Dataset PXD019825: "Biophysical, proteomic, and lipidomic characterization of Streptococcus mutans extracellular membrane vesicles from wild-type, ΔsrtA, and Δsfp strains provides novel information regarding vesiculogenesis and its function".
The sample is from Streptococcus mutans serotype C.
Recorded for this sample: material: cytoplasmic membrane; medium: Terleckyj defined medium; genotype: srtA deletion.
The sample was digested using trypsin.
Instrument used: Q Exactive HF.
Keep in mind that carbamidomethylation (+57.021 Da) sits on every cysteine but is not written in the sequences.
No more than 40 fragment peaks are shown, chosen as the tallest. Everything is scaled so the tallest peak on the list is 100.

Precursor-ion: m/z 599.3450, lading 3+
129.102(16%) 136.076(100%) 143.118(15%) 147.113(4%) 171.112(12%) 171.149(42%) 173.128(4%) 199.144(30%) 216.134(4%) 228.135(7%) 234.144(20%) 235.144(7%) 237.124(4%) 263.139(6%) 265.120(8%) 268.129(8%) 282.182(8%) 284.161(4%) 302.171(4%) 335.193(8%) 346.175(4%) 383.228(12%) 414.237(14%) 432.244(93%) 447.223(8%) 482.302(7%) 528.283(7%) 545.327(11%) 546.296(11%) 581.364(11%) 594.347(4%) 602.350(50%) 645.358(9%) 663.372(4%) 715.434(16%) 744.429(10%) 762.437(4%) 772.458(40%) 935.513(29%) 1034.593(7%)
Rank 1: VVVSLTYVYGIGLPTSK (high, 99%)
Mods: none; Precursor error: +0.0 ppm; Intensity explained: 87%; Cleavages seen: 11 of 16; Neutral mass: 1795.013 Da; Stretches of unproven order: V3-Y7
Annotation: 129.102 is y(1)-H2O; 136.076 is imm Y; 143.118 is int. GI-CO; 147.113 is y(1); 171.112 is int. GI; 171.149 is a(2); 199.144 is b(2); 216.134 is y(2)-H2O; 228.135 is int. GIG; 234.144 is y(2); 235.144 is int. YV-CO; 237.124 is int. TY-CO; 263.139 is int. YV; 265.120 is int. TY; 284.161 is int. SLT-H2O; 302.171 is int. SLT; 335.193 is y(3); 414.237 is y(4)-H2O; 432.244 is y(4); 545.327 is y(5); 581.364 is b(6)-H2O; 602.350 is y(6); 715.434 is y(7); 744.429 is b(7)-H2O; 762.437 is b(7); 772.458 is y(8); 935.513 is y(9); 1034.593 is y(10)